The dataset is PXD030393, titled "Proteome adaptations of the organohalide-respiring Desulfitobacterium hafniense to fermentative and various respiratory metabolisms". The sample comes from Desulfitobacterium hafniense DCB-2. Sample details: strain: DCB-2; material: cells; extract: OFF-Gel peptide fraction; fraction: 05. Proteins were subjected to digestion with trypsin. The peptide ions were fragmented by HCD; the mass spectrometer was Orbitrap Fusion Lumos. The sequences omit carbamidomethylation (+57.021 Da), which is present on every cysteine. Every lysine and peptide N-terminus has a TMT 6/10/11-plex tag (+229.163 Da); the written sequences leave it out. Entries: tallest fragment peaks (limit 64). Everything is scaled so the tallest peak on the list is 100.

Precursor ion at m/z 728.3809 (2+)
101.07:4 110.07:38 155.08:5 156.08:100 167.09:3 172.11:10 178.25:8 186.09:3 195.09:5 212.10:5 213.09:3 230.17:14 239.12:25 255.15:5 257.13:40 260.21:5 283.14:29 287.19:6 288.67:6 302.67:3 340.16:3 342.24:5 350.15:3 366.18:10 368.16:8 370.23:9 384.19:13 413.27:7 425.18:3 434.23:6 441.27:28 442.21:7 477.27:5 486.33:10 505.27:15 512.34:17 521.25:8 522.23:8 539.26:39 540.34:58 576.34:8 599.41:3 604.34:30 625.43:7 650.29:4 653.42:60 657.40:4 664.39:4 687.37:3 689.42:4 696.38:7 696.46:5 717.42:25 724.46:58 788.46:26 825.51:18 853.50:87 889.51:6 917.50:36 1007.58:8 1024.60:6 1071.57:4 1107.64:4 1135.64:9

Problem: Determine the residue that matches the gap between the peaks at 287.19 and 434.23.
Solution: The gap comes to 147.04. The residue that fits is methionine (M) with oxidation, residue mass 147.04.

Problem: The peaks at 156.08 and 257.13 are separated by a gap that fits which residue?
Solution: The separation is 101.05, consistent with threonine (T) at residue mass 101.05.

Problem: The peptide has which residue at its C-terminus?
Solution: Histidine [H].

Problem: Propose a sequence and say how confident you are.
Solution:
1. GM[+15.9949]AVLAEPGQTH - 0.99

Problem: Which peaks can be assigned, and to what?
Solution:
Imm-Q: 101.07
Imm-H: 110.07
PG internal: 155.08
y1: 156.08
GQ internal: 186.09
tag ion: 230.17
y2-H2O: 239.12
y2: 257.13
PGQ internal: 283.14
b1: 287.19
y3-NH3: 368.16
b2-CH4SO: 370.23
PGQT internal: 384.19
y4-NH3: 425.18
b2: 434.23
b3-CH4SO: 441.27
y4: 442.21
a3: 477.27
b3: 505.27
y5-H2O: 521.25
y5-NH3: 522.23
y5: 539.26
b4-CH4SO: 540.34
a4: 576.34
b4: 604.34
y6-H2O: 650.29
b5-CH4SO: 653.42
a5: 689.42
precursor-CH4SO 2+: 696.38
b5: 717.42
b6-CH4SO: 724.46
b6: 788.46
b7-CH4SO: 853.50
a7: 889.51
b7: 917.50
b9-CH4SO: 1007.58
b9: 1071.57
b10-CH4SO: 1135.64